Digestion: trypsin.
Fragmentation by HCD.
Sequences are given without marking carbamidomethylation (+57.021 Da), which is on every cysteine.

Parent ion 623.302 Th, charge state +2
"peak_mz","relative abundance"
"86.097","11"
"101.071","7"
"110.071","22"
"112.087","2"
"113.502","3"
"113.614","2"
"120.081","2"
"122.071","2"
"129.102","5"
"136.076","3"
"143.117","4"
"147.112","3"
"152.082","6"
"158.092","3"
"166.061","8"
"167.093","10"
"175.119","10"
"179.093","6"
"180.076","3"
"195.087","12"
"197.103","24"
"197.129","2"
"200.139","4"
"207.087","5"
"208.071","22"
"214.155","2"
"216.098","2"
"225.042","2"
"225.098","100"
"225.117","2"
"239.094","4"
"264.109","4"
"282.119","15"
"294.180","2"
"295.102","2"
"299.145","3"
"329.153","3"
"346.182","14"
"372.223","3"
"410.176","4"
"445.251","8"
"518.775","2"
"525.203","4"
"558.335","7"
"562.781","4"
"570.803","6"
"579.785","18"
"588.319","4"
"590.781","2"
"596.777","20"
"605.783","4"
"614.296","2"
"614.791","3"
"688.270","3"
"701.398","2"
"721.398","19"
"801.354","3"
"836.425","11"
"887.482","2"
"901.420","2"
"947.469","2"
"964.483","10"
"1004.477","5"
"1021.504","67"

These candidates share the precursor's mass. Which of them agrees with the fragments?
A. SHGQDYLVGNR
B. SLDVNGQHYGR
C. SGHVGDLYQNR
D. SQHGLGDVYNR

Final answer: A, SHGQDYLVGNR. Matches among the b and y ions: 15 for A, 2 for B, 4 for C and 5 for D.

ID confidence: 0.99
Interpreted peaks:
175.119 → y1
346.182 → y3
445.251 → y4
558.335 → y5
721.398 → y6
836.425 → y7
964.483 → y8
1021.504 → y9
579.785 → y10^2+
225.098 → b2
282.119 → b3
410.176 → b4
525.203 → b5
688.270 → b6
801.354 → b7
158.092 → y1-NH3
329.153 → y3-NH3
1004.477 → y9-NH3
207.087 → b2-H2O
264.109 → b3-H2O
197.103 → a2
614.296 → precursor-H2O^2+
614.791 → precursor-NH3^2+
167.093 → int HG-CO
195.087 → int HG
86.097 → immonium L/I
101.071 → immonium Q
110.071 → immonium H
112.087 → immonium R-NH3
136.076 → immonium Y